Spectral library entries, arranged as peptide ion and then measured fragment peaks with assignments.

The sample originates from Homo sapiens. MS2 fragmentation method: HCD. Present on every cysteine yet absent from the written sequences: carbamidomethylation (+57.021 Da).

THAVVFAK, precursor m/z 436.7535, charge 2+
110.07[0.07] = Imm-H
120.08[0.05] = Imm-F
122.07[0.01]
129.10[0.23] = y1-H2O
130.09[0.13] = y1-NH3
136.08[0.01]
143.08[0.01]
143.12[0.09] = int. AV-CO
147.11[0.23] = y1
150.07[0.01]
157.10[0.03]
159.11[0.18]
166.06[0.07]
167.09[0.11]
171.11[0.12] = int. AV
171.15[0.01] = int. VV-CO
173.09[0.02]
175.12[0.02]
178.06[0.01]
185.17[0.10]
187.11[0.09]
193.11[0.01]
195.09[0.21]
199.14[0.04] = int. VV
200.14[0.02] = y2-H2O
201.12[0.11] = y2-NH3
204.08[0.04]
209.10[0.02] = int. HA
210.95[0.01]
211.12[0.11] = a2
213.16[0.05]
218.15[0.14] = y2
221.10[0.03] = b2-H2O
222.09[0.17]
225.16[0.01]
228.13[0.02]
229.12[0.02]
232.06[0.02]
236.64[0.04]
239.11[0.97] = b2
242.15[0.02]
258.14[0.01]
270.18[0.10] = int. AVV
290.14[0.01]
292.14[0.02] = b3-H2O
310.15[0.20] = b3
318.18[0.01] = int. VFA
343.71[0.05]
351.69[0.02]
365.22[0.13] = y3
386.23[0.45] = y7 2+
396.37[0.01]
405.17[0.02]
406.23[0.05]
409.22[0.09] = b4
410.23[0.12]
414.74[0.03]
415.95[0.01]
417.25[0.03] = int. AVVF
419.23[0.01]
427.23[0.01]
427.75[0.08] = precursor-H2O 2+
444.75[0.03]
445.28[0.05]
464.29[0.09] = y4
472.28[0.07]
488.29[0.01]
491.27[0.01]
500.27[0.01]
504.24[0.08]
506.27[0.04]
506.61[0.05]
506.94[0.02]
508.29[0.09] = b5
535.25[0.01]
547.81[0.02]
551.28[0.01]
556.30[0.02]
559.31[0.01]
563.36[0.15] = y5
573.34[0.05]
599.30[0.01]
603.31[0.09]
627.34[0.01]
628.33[0.02]
634.39[1.00] = y6
637.34[0.01] = b6-H2O
647.35[0.02]
655.36[0.11] = b6
659.36[0.10]
670.38[0.01]
683.34[0.01]
686.42[0.18]
701.40[0.04]
702.38[0.10]
709.39[0.01]
726.39[0.08] = b7
744.39[0.01]
761.40[0.01]
772.45[0.03]
Assignment confidence: very high, 99%

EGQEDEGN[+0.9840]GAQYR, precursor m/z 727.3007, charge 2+
101.07[0.35] = Imm-Q
102.06[0.50] = a1
107.62[0.04]
110.07[0.06]
112.08[0.08]
118.76[0.05]
119.08[0.14]
129.07[0.30] = int. GA
129.10[0.42]
130.05[0.12]
130.09[0.09]
136.08[0.18] = Imm-Y
137.12[0.30]
140.07[0.05]
141.07[0.08]
142.67[0.06]
143.12[0.06]
145.06[0.07]
145.08[0.04]
147.08[0.09]
147.11[0.09]
152.29[0.05]
155.13[0.06]
158.09[0.05] = y1-NH3
167.06[0.17]
169.06[0.28] = b2-H2O
170.05[0.06]
173.09[0.05]
175.12[0.29] = y1
185.06[0.08]
186.09[0.42] = int. GQ
187.07[0.12] = b2
195.08[0.08]
198.09[0.06]
199.07[0.11]
203.10[0.26]
213.09[0.10]
215.14[0.05]
217.08[0.16] = int. ED-CO
225.04[0.22]
227.07[0.11] = int. ED-H2O
231.06[0.06]
231.10[0.11]
239.10[0.18]
240.10[0.28] = int. QE-H2O
240.14[0.06]
241.08[0.43]
245.08[0.24] = int. ED
249.79[0.06]
258.11[0.11] = int. QE
258.14[0.06]
262.09[0.05]
269.12[0.10]
280.09[0.09]
297.12[0.85] = b3-H2O
299.06[0.07]
315.13[0.10] = b3
338.10[0.12]
338.18[0.24] = y2
341.02[0.06]
355.07[0.25]
355.12[0.07]
356.11[0.19]
358.16[0.07]
359.03[0.78]
361.03[0.08]
426.16[0.06] = b4-H2O
429.09[0.22]
457.84[0.05]
466.24[0.08] = y3
504.26[0.07]
506.15[0.05]
523.18[0.07]
524.17[0.07]
594.30[0.93] = y5
709.33[0.43] = y6
749.33[0.07] = y7-NH3
751.85[0.21]
752.34[0.07]
766.35[1.00] = y7
800.40[0.06]
877.38[0.07] = y8-H2O
895.40[0.46] = y8
978.41[0.10]
1010.42[0.47] = y9
1121.44[0.07] = y10-H2O
1139.45[0.23] = y10
Assignment confidence: very high, 99%

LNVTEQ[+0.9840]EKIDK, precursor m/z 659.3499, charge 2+
101.07[0.07]
102.06[0.07] = Imm-E
110.07[0.25]
120.08[0.04]
127.09[0.03]
129.07[0.03]
129.10[0.32] = y1-H2O
130.09[0.09] = y1-NH3
136.08[0.06]
147.11[0.26] = y1
159.08[0.03]
169.10[0.03]
173.13[0.06] = int. VT-CO
175.12[0.14]
181.11[0.07]
183.11[0.10] = int. VT-H2O
186.12[0.08] = int. NV-CO
187.11[0.15]
200.14[0.08] = a2
201.12[0.09] = int. VT
209.10[0.25]
210.03[0.04]
211.11[0.12] = b2-NH3
214.12[0.05] = int. NV
215.10[0.04]
226.12[0.05]
228.13[1.00] = b2
229.12[0.06] = int. ID
240.10[0.03]
240.13[0.04]
242.15[0.05]
244.13[0.03] = y2-H2O
258.11[0.04]
261.16[0.06]
262.14[0.11] = y2
282.18[0.04]
283.14[0.05]
301.13[0.04]
318.18[0.12]
327.20[0.16] = b3
375.22[0.04] = y3
411.22[0.04] = b4-NH3
417.25[0.06]
428.19[0.04]
428.25[0.06] = b4
430.28[0.05]
465.74[0.09]
496.25[0.05] = y8 2+
503.32[0.06] = y4
530.33[0.05]
545.79[0.22] = y9 2+
578.28[0.07]
592.17[0.04]
594.29[0.03] = y10-NH3 2+
602.81[0.21] = y10 2+
608.29[0.06]
616.36[0.06]
627.81[0.16]
628.81[0.04]
631.35[0.05]
632.36[0.07] = y5
636.82[0.76]
638.31[0.05]
642.28[0.10]
649.80[0.03]
650.32[0.09]
650.83[0.17] = precursor-NH3 2+
651.33[0.16]
651.81[0.04]
726.44[0.04]
730.36[0.03]
761.40[0.12] = y6
767.39[0.03]
788.29[0.04]
799.34[0.03]
800.34[0.05]
801.34[0.07]
829.41[0.03]
845.41[0.04]
872.44[0.06] = y7-H2O
890.45[0.23] = y7
901.38[0.09]
973.47[0.04]
987.41[0.07]
991.50[0.63] = y8
1000.44[0.09]
1018.48[0.09]
1038.48[0.03]
1056.53[0.04]
1062.51[0.04]
1088.47[0.06]
1090.57[0.33] = y9
1092.56[0.04]
1104.53[0.14]
1109.52[0.13]
1171.57[0.04]
1172.56[0.03]
1180.55[0.11]
1204.62[0.05]
1215.57[0.06]
Assignment confidence: very high, 99%

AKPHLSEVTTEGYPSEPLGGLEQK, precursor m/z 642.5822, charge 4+
129.10[0.14] = y1-H2O
136.08[0.37] = Imm-Y
147.11[0.05] = y1
167.08[0.11] = int. PS-H2O
183.15[0.12] = int. PL-CO
185.09[0.09] = int. PS
193.10[0.05]
199.07[0.04]
200.14[0.05] = b2
201.12[0.04] = int. LS
211.14[0.06] = int. PL
217.14[0.03]
258.14[0.03] = y2-NH3
275.17[0.05] = y2
284.01[0.07]
288.12[0.03] = int. TEG
296.12[0.27] = int. PSE-H2O
314.13[0.17] = int. PSE
315.04[0.23]
339.16[0.03]
404.21[0.03] = y3
421.24[1.00] = y8 2+
431.74[0.04] = b8 2+
471.99[0.14]
482.27[0.06] = b9 2+
485.76[0.04] = y9 2+
496.99[0.11]
504.59[0.04]
507.97[0.08]
523.78[0.04] = b10-H2O 2+
523.99[0.05]
527.60[0.03]
527.93[0.03]
528.78[0.05]
529.01[0.03]
529.77[0.03]
532.79[0.04] = b10 2+
539.01[0.09]
542.00[0.07]
564.28[0.03] = int. PHLSE
568.80[0.09] = y11-H2O 2+
569.30[0.09] = y11-H2O 2+ 13C
570.27[0.05]
570.93[0.07]
574.32[0.11] = y5
577.81[0.48] = y11 2+
588.30[0.03] = b11-H2O 2+
597.31[0.09] = b11 2+
608.96[0.03]
616.82[0.04] = b12-H2O 2+
621.30[0.03]
625.82[0.36] = b12 2+
629.32[0.03]
631.34[0.57] = y6
633.82[0.03]
638.33[0.10] = precursor-NH3 4+
638.57[0.03]
639.08[0.03]
656.83[0.03]
658.34[0.08]
680.32[0.04]
688.36[0.04]
693.36[0.20]
697.26[0.03]
698.35[0.08] = b13-H2O 2+
698.85[0.05] = b13-NH3 2+
707.35[0.64] = b13 2+
722.37[0.08]
726.42[0.05] = y7-H2O
744.43[0.13] = y7
755.88[0.07] = b14 2+
778.91[0.06]
790.39[0.20] = b15-H2O 2+
799.39[0.13] = b15 2+
817.40[0.05]
841.48[0.83] = y8
842.95[0.19]
843.47[0.14]
849.92[0.05]
854.91[0.19] = b16-H2O 2+
855.29[0.03]
856.39[0.05]
862.48[0.06] = b8
863.92[0.46] = b16 2+
883.83[0.07]
908.46[0.03]
930.48[0.04]
963.52[0.04] = b9
970.53[0.06] = y9
1051.50[0.03]
1057.57[0.07]
1058.56[0.06]
1067.52[0.03] = y20 2+
1136.58[0.03] = y11-H2O
1154.61[0.11] = y11
1193.61[0.03] = b11
1250.63[0.06] = b12
1251.65[0.06]
1413.71[0.09] = b13
1415.69[0.04]
Assignment confidence: very high, 99%